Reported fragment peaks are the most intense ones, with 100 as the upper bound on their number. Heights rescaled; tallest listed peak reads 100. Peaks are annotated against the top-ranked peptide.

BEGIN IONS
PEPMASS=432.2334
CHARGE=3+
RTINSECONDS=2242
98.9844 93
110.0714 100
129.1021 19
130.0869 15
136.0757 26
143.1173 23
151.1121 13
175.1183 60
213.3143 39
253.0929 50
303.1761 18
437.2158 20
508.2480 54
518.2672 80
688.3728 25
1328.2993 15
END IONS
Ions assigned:
175.1183 y1 +R
303.1761 y2 +Q
518.2672 y4 +TN
688.3728 y6 +GI
253.0929 b2 +HD
437.2158 b4 +IA
508.2480 b5 +A
110.0714 imm. H
Sequence: HDIAAVGITNQR (confidence 0.99)
Modified residues: none
Share of listed intensity explained: 63%
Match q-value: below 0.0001

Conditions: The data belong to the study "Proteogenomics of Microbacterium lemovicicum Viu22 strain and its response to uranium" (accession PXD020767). Sample: Microbacterium sp. LEw-1055. Sample conditions: strain: Viu22. Protease: trypsin. Acquisition instrument: Q Exactive HF.